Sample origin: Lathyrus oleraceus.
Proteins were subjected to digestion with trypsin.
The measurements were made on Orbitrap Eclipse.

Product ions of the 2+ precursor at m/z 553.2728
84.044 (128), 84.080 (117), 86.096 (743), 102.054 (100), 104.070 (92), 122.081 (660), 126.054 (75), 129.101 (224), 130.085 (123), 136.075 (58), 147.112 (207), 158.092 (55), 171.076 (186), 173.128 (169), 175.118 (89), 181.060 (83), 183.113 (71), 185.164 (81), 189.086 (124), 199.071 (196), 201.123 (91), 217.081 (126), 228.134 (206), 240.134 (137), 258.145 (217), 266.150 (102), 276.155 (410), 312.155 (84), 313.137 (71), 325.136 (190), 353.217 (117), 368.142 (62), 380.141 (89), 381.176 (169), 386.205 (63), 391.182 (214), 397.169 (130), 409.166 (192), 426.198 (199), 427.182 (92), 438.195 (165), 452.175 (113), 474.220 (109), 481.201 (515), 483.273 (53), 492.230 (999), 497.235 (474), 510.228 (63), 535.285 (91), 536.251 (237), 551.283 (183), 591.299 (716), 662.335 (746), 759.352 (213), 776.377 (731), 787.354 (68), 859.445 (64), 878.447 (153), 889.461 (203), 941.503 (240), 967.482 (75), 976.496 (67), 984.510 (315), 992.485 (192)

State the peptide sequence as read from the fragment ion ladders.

Precursor: m/z 553.2728; charge: 2+; neutral mass: 1104.531 Da.

y ions, from the C-terminus, starting at water plus a proton (19.018):
y1 147.112: +128.094 = K
y2 276.155: +129.043 = E
y3 391.182: +115.027 = D
y4 492.230: +101.048 = T
y5 591.299: +99.069 = V
y6 662.335: +71.036 = A
y7 776.377: +114.042 = N
y8 889.461: +113.084 = L/I
y9 976.496: +87.035 = S
Subtracting the last y ion from MH+: 129.04 = E

We match the spectrum to ESLNAVTDEK, calculated mass 1104.530 Da. Note that the steps do not separate L from I.

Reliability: very high
Peak assignments: 492.230: y4+ | 662.335: y6+ | 86.096: L/I immonium | 776.377: y7+ | 591.299: y5+ | 497.235: b5-H2O+ | 276.155: y2+ | 129.101: y1-H2O+ | 258.145: y2-H2O+ | 391.182: y3+ | 759.352: y7-NH3+ | 147.112: y1+ | 228.134: LN internal | 889.461: y8+ | 426.198: b4-H2O+ | 199.071: b2-H2O+ | 173.128: SL-CO internal | 84.044: E-H2O immonium | 217.081: b2+ | 189.086: a2+ | 130.085: y1-NH3+ | 84.080: K-NH3 immonium | 474.220: y4-H2O+ | 102.054: a1+ | 427.182: b4-NH3+ | 201.123: SL internal | 312.155: b3-H2O+ | 183.113: SL-H2O internal | 976.496: y9+ | 386.205: SLNA internal